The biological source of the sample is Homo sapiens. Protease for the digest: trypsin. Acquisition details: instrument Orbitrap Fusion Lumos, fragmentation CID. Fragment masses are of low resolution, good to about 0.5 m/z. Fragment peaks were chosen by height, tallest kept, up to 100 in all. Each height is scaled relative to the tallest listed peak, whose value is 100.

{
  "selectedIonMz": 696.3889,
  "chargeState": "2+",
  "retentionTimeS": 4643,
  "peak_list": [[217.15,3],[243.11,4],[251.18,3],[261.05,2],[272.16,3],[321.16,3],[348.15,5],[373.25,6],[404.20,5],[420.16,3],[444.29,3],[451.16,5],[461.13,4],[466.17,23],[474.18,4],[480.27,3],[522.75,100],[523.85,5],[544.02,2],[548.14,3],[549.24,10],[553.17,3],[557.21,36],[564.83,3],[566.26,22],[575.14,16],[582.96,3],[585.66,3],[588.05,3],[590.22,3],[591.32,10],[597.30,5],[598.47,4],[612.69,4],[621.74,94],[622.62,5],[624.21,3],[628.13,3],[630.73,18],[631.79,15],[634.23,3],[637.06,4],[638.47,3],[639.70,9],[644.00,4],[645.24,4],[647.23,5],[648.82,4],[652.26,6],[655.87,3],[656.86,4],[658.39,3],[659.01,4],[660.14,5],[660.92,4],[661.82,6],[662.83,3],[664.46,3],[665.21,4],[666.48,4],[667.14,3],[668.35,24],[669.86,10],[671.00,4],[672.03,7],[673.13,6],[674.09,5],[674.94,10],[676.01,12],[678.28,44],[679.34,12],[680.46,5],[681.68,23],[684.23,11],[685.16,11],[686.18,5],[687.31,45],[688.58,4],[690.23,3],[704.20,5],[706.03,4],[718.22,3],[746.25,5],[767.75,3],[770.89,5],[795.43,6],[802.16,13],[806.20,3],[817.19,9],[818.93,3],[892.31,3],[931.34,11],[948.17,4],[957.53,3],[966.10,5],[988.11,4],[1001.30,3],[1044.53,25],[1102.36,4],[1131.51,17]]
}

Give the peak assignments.
261.05 (y2), 348.15 (y3), 590.22 (y5), 718.22 (y6), 817.19 (y7), 404.20 (b1), 575.14 (b3), 1044.53 (b7), 1131.51 (b8), 557.21 (b3-H2O), 931.34 (y8 or b6), 687.31 (prec-H2O++)

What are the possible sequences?
[+304.2071]-VGNVQELSEL
Match confidence: 99%

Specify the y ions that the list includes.
y2, y3, y5, y6 and y7.

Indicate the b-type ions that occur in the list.
b1, b3, b7 and b8.

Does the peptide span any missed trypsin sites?
No missed sites.

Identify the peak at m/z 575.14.
m/z 575.14 represents b3, namely the first 3 residues (VGN), charge 1+.